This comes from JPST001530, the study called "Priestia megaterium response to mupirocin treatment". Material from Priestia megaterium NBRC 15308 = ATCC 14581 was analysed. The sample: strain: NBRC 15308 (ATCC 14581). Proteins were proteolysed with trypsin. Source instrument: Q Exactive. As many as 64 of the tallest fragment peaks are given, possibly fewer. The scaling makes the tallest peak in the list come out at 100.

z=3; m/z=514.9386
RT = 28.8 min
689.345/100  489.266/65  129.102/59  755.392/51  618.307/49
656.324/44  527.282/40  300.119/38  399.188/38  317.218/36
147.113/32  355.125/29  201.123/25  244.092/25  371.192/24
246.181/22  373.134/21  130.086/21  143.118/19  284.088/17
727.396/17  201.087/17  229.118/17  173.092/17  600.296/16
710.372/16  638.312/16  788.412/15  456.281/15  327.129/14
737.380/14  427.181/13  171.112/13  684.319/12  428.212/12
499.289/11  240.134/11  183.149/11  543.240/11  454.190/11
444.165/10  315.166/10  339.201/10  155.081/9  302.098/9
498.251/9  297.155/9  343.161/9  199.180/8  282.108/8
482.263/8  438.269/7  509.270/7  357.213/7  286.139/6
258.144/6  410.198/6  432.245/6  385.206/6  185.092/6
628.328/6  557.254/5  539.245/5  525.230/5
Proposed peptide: VEKPSDVVAEGDAVK (near certain)
Explained intensity: 75%; Cleavages seen: 11 of 14; Residues the ladder does not order: V1-E2, P4-D6
Explained peaks: y7 at 689.35, y5 at 489.27, y1-H2O at 129.10, b7 at 755.39, y6 at 618.31, b6 at 656.32, int. PSD at 300.12, int. PSDV at 399.19, y3 at 317.22, y1 at 147.11, a2 at 201.12, int. GDA at 244.09, y2 at 246.18, int. AEGD at 373.13, y1-NH3 at 130.09, int. VA-CO at 143.12, int. EGD-H2O at 284.09, a7 at 727.40, int. AE at 201.09, b2 at 229.12, int. AE-CO at 173.09, y6-H2O at 600.30, b6-H2O at 638.31, y8 at 788.41, b7-H2O at 737.38, int. VA at 171.11, int. KPSD at 428.21, int. EK-H2O at 240.13, b3-H2O at 339.20, int. EGD at 302.10, int. PSDVV at 498.25, int. GDAV at 343.16, int. PSD-H2O at 282.11, b3 at 357.21, int. DAV at 286.14, int. EK at 258.14, y4 at 432.25, int. DVVA at 385.21, int. PS at 185.09, a6 at 628.33